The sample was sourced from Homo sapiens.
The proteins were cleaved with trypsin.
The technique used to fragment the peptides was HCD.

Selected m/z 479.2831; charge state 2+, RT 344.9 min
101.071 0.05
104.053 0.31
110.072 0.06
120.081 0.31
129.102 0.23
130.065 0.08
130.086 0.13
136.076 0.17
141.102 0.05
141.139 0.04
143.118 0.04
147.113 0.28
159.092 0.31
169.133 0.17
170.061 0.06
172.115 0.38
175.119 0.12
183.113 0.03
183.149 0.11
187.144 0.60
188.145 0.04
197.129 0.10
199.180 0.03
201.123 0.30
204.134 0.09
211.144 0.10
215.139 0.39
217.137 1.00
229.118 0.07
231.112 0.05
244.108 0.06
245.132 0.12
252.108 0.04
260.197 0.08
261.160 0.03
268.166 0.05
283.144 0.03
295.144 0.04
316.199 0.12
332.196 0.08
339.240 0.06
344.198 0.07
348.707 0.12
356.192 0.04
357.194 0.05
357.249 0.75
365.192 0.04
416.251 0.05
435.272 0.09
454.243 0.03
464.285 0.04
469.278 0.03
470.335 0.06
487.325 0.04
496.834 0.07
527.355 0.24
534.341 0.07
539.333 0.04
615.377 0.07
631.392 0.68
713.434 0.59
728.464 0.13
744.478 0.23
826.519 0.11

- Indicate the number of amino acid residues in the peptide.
  Length: 8 residues.

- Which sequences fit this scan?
  MLWGLPLK [99%]

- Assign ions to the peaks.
  104.05 immonium M, 129.10 y1-18, 130.09 y1-17, 147.11 y1, 159.09 immonium W, 183.15 internal-LP-28, 211.14 internal-LP, 217.14 a2, 244.11 internal-WG, 245.13 b2, 260.20 y2, 268.17 internal-GLP, 339.24 y3-18, 348.71 y6-17^2+, 357.19 internal-LWG, 357.25 y3, 454.24 internal-WGLP, 470.34 y4, 527.36 y5, 713.43 y6, 826.52 y7

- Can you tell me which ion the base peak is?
  Identity of m/z 217.137: a2 - the first 2 residues (ML), charge 1+, minus CO.

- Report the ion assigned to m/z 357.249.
  m/z 357.249 is assigned as y3, that is, the last 3 residues (PLK), charge 1+.

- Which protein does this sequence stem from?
  Spermatogenesis-associated protein 31D1 (SPATA31D1, Q6ZQQ2), residues 914 to 921.

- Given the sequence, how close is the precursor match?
  From the calculated m/z, 479.2831, an error of -0.1 ppm follows.